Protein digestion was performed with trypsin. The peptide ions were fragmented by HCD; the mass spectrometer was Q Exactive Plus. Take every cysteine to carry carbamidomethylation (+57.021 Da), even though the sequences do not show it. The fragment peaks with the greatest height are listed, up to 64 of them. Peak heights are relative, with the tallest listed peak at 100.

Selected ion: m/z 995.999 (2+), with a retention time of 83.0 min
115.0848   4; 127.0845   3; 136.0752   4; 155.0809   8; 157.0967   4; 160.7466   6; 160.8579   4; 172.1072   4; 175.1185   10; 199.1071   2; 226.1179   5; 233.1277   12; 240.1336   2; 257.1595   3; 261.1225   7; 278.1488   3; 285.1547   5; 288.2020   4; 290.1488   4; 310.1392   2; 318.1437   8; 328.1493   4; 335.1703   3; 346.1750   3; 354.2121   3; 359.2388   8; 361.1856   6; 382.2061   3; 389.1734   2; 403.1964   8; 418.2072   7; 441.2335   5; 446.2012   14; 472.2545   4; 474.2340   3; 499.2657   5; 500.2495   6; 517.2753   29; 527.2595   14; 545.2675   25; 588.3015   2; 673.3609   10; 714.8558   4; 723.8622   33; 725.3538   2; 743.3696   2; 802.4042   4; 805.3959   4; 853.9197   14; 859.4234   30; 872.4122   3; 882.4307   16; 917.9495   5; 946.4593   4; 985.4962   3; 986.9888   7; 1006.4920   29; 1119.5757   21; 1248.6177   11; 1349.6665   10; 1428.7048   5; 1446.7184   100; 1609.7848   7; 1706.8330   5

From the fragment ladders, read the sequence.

The neutral mass calculated from the precursor m/z 995.999 and charge 2+ is 1989.983 Da.

y series, C-terminal end first, starting from the mass of water plus a proton (19.018):
y1 175.1185: +156.1007 = R
y2 288.2020: +113.0835 = L/I
y3 359.2388: +71.0368 = A
y? 673.3609: +314.1221 = a gap that may be Q + W (this step gives no order)
y? 802.4042: +129.0433 = E
y? 859.4234: +57.0192 = G
y? 1006.4920: +147.0686 = F
y? 1119.5757: +113.0837 = L/I
y? 1248.6177: +129.0420 = E
y? 1349.6665: +101.0488 = T
y? 1609.7848: +260.1183 = a gap that may be L/I + M(+15.99), or P + Y (this step gives no order)
y? 1706.8330: +97.0482 = P
Remaining mass between the last y ion and MH+: 284.16 = a gap that may be Q + R (this step gives no order)

b series read N-terminus first; origin at a proton (1.007):
b? 157.0967: +156.0894 = a gap that may be R, or G + V (this step gives no order)
b? 285.1547: +128.0580 = a gap that may be Q, or A + G (this step gives no order)
b? 382.2061: +97.0514 = P
b? 545.2675: +163.0614 = Y
b? 743.3696: +198.1021 = a gap that may be P + T (this step gives no order)
b? 872.4122: +129.0426 = E
b? 985.4962: +113.0840 = L/I

Between the cleavages of b 545.2675 and y 1349.6665, by the precursor mass: 97.06 = P

These steps get as far as (156.0894 Da)(128.0580 Da)PYPTELFGE(314.1221 Da)ALR, leaving the gaps open. Mass does not tell L from I, so L stands for either.

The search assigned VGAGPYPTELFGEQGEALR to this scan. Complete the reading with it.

- VG: calculated 156.090, observed 156.0894
- AG: calculated 128.059, observed 128.0580
- QGE: calculated 314.123, observed 314.1221
Calculated mass 1989.980 Da; observed 1989.983 Da.

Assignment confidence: high, 99%
Ion assignments: 127.0845 -> int GP-CO, 136.0752 -> Y immonium, 155.0809 -> int GP, 157.0967 -> b2, 175.1185 -> y1, 199.1071 -> int PT, 226.1179 -> int AGP, 233.1277 -> int PY-CO, 257.1595 -> a4, 261.1225 -> int PY, 285.1547 -> b4, 288.2020 -> y2, 310.1392 -> int PTE-H2O, 318.1437 -> int GPY, 328.1493 -> int PTE, 354.2121 -> a5, 359.2388 -> y3, 382.2061 -> b5, 441.2335 -> int PTEL, 517.2753 -> a6, 527.2595 -> b6-H2O, 545.2675 -> b6, 588.3015 -> int PTELF, 673.3609 -> y6, 714.8558 -> y13-H2O^2+, 723.8622 -> y13^2+, 725.3538 -> b8-H2O, 743.3696 -> b8, 802.4042 -> y7, 805.3959 -> y14^2+, 853.9197 -> y15^2+, 859.4234 -> y8, 872.4122 -> b9, 882.4307 -> y16^2+, 917.9495 -> y17^2+, 946.4593 -> y18^2+, 985.4962 -> b10, 986.9888 -> prec-H2O^2+, 1006.4920 -> y9, 1119.5757 -> y10, 1248.6177 -> y11, 1349.6665 -> y12, 1609.7848 -> y14, 1706.8330 -> y15